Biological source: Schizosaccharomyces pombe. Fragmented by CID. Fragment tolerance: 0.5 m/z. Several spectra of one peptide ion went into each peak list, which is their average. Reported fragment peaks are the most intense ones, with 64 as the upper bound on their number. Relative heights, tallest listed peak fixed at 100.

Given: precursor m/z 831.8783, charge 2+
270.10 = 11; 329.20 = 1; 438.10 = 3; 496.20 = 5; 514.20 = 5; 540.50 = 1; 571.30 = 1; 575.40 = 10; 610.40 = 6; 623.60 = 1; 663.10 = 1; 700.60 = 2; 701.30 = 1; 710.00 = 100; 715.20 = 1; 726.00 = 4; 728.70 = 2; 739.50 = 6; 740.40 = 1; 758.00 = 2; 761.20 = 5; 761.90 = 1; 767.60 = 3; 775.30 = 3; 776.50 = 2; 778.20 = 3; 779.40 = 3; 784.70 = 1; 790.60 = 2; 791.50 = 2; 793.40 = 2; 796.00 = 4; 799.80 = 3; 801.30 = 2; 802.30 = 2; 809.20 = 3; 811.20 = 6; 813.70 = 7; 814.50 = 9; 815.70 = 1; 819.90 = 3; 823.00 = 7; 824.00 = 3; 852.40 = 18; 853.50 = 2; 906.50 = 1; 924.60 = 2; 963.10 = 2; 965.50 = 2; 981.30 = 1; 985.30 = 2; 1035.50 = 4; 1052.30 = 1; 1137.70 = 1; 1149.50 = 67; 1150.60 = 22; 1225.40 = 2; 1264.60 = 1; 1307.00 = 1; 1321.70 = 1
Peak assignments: 438.10 is y4, 610.40 is y6 +GD, 739.50 is y7 +E, 852.40 is y8 +L, 1149.50 is y11 +PSI, 575.40 is y11^2+, 710.00 is y14^2+ +PGD, 767.60 is y15^2+ +D, 514.20 is b5, 811.20 is b8 +PSI, 1225.40 is b12, 496.20 is b5-H2O, 823.00 is parent-H2O^2+, 740.40 is y7 iso1, 853.50 is y8 iso1, 1150.60 is y11 iso1
Call: EDPGDPSILEGDGAYK (0.99)
Modifications: none; Elemental formula: C71H107N17O29; Calculated mass: 1661.7421 Da; Bond coverage: 7 of 15; Taxon: Schizosaccharomyces pombe; Order not shown by the fragments: P3-D5, P6-I8, G11-D12, G13-K16